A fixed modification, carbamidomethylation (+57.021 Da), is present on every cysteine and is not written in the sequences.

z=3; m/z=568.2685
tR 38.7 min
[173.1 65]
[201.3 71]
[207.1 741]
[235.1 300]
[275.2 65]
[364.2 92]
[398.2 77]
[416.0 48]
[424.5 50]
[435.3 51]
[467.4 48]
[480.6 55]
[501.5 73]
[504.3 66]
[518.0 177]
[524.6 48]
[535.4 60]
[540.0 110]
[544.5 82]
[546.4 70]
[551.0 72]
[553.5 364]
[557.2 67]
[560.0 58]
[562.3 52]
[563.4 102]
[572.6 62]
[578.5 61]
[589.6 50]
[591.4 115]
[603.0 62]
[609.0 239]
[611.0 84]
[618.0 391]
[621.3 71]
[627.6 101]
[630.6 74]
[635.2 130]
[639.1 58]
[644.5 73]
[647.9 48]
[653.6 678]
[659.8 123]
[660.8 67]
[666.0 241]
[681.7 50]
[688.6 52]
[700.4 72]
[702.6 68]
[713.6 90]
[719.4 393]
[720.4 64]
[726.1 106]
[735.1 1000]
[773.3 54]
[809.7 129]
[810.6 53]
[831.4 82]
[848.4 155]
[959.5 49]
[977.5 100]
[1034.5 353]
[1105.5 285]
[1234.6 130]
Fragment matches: 207.1 a2+, 235.1 b2+, 275.2 y3+, 398.2 b3+, 504.3 y5+, 518.0 y10++, 544.5 y11-H2O++, 553.5 y11++, 591.4 y6+, 609.0 y12-H2O++, 618.0 y12++, 653.6 y13++, 726.1 y14-H2O++, 735.1 y14++, 831.4 y8-NH3+, 848.4 y8+, 959.5 y9-H2O+, 977.5 y9+, 1034.5 y10+, 1105.5 y11+, 1234.6 y12+
First choice: SFYAEAGEQESTKGAK
Conf.: 99%
Mods: none | Molecular formula: C73H111N19O28 | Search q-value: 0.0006 | Organism: Pogona vitticeps

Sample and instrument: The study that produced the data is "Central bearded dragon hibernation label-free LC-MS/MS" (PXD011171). The sample was sourced from Pogona vitticeps. Protease used: trypsin. Acquisition was done on Orbitrap Fusion Lumos. Low-resolution MS/MS; allow 0.5 m/z on fragment masses.